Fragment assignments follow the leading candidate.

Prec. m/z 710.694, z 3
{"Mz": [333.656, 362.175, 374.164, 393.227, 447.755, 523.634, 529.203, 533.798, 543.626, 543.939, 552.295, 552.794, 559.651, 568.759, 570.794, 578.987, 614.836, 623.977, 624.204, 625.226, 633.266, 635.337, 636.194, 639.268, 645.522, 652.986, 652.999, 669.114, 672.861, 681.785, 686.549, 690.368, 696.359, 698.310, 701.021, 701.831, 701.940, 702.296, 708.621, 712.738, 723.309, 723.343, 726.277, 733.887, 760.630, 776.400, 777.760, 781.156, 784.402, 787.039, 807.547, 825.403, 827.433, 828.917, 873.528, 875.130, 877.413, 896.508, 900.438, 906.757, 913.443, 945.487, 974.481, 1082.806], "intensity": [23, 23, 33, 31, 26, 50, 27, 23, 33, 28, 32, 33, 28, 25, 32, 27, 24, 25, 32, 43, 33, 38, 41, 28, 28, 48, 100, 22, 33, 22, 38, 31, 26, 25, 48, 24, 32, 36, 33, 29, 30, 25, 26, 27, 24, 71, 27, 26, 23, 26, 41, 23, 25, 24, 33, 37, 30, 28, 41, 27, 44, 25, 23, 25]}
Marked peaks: 362.175 -> b7^2, 696.359 -> b14^2, 723.343 -> b7, 776.400 -> y16^2, 877.413 -> b9, 900.438 -> b18^2, 913.443 -> y9
Possible peptides:
- SRSFTSGPGARISSSSFSRVG 90%
Modified residues: none; Molecular formula: C89H144N30O31; Intensity explained: 13%; Cleavages seen: 6 of 20; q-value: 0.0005; Protein: Keratin, type II cytoskeletal 8 (Krt8, P11679); Residues: 22-42; Species: Mus musculus; Observed mass: 2129.060 Da; Order taken from the database: S1-T5, S6-G7, P8-G9, A10-I12, S15-S18, R19-G21

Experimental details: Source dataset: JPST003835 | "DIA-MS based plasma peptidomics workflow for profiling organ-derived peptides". Sample from Mus musculus. Protease treatment was omitted before the peptides were measured. MS used: timsTOF HT.